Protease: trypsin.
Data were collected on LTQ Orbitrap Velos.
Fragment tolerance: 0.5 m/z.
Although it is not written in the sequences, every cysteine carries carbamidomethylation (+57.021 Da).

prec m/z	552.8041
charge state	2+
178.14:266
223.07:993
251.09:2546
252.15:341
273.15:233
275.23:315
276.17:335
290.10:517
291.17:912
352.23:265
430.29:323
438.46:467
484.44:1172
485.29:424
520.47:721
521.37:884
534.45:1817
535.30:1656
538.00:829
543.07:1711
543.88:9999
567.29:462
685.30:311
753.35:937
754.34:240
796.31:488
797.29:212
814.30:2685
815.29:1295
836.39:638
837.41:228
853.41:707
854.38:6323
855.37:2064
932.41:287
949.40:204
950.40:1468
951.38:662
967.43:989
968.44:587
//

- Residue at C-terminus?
  K = lysine.

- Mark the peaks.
  291.17 = y2, 567.29 = y4, 753.35 = y6, 854.38 = y7, 967.43 = y8, 484.44 = y8(2+), 251.09 = b2, 352.23 = b3, 685.30 = b6, 814.30 = b7, 950.40 = b8, 273.15 = y2-H2O, 836.39 = y7-H2O, 949.40 = y8-H2O, 796.31 = b7-H2O, 932.41 = b8-H2O, 223.07 = a2, 543.88 = precursor-H2O(2+), 754.34 = y6 13C, 815.29 = b7 13C, 855.37 = y7 13C, 951.38 = b8 13C, 968.44 = y8 13C

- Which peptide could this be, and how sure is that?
  HLTGEFEK(+8.01)K(+8.01), probability 0.99

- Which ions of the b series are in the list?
  b2, b3, b6, b7 and b8.

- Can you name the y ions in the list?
  y2, y4, y6, y7 and y8.

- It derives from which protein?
  GTP-binding nuclear protein Ran (RAN, P62826), residues 30 to 38.